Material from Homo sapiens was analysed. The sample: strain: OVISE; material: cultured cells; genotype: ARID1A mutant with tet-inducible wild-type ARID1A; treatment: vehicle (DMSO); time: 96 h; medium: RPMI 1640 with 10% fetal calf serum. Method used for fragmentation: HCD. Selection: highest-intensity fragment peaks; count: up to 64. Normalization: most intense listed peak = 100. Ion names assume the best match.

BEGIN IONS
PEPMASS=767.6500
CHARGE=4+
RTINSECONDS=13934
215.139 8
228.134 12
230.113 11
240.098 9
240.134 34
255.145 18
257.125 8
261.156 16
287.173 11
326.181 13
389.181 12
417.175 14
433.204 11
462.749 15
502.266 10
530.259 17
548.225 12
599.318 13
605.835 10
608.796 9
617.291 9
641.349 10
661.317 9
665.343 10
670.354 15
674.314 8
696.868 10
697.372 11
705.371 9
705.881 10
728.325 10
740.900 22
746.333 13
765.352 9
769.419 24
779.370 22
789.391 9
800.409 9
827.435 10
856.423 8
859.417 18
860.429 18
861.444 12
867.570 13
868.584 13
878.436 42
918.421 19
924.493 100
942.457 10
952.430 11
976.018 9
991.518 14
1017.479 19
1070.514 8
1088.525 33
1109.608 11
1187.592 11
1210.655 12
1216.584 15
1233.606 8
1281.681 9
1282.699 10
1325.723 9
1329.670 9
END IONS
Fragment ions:
255.15	y2 +VH
326.18	y3 +A
827.44	y7
924.49	y8 +P
462.75	y8++
1109.61	y10 +GK
1210.66	y11 +T
605.84	y11++
1281.68	y12 +A
641.35	y12++
705.37	y13++ +Q
740.90	y14++ +A
976.02	y18++
674.31	b7
696.87	y13-NH3++
240.13	b3-H2O
856.42	b9-H2O
230.11	int ATG
287.17	int TGK
389.18	int PQY
417.18	int PDGF
433.20	int DGFL
502.27	int PQYI
530.26	int PDGFL
599.32	int PPQYI
617.29	int PDGFLS
670.35	int PPQYIA
697.37	y13-NH3++ isotope
Top candidate: ASVPDGFLSELTQQLAQATGKPPQYIAVH picked at isotope +1, very likely
Mods: none; Backbone bonds with an ion: 11 of 28; Protein match: Macrophage migration inhibitory factor (MIF, P14174); Residues: 13-41; Organism: Homo sapiens; Neutral mass: 3066.571 Da (M+1 peak); Order not shown by the fragments: A1-F7, L8-L11, T12-L15, G20-K21, P23-I26, V28-H29